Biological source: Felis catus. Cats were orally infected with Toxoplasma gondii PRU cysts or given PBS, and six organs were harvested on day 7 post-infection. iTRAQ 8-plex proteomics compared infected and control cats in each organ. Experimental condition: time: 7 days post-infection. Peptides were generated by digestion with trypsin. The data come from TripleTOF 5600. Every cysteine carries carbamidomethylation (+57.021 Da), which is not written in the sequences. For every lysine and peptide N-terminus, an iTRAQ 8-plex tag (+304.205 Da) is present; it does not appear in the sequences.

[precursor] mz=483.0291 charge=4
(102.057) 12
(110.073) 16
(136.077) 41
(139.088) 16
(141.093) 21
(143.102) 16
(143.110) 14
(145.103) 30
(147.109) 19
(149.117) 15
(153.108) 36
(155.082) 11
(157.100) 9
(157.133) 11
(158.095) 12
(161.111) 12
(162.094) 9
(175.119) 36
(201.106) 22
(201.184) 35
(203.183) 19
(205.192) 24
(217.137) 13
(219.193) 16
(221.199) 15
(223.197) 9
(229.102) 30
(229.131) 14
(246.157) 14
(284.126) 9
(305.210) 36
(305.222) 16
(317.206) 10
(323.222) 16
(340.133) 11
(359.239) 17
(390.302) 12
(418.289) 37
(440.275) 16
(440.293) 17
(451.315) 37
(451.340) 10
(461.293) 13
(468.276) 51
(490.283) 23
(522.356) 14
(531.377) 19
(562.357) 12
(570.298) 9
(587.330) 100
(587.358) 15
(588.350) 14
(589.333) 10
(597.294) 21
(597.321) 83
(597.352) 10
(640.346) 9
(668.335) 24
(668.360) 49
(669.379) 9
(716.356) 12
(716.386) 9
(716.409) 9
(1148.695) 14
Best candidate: YEALKEPMIAR
Assignment confidence: high
Backbone bonds with an ion: 10 of 10
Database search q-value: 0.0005
Protein match: Spectrin alpha, non-erythrocytic 1 (SPTAN1, A0ABI8AFI9)
Protein's organism: Felis catus
Residues the ladder does not order: none
Ion assignments:
- 175.119: y1
- 246.157: y2
- 359.239: y3
- 490.283: y4
- 587.330: y5
- 716.386: y6
- 1148.695: y7
- 468.276: b1
- 597.321: b2
- 668.360: b3
- 158.095: y1-NH3
- 229.131: y2-NH3
- 570.298: y5-NH3
- 440.275: a1
- 136.077: Imm-Y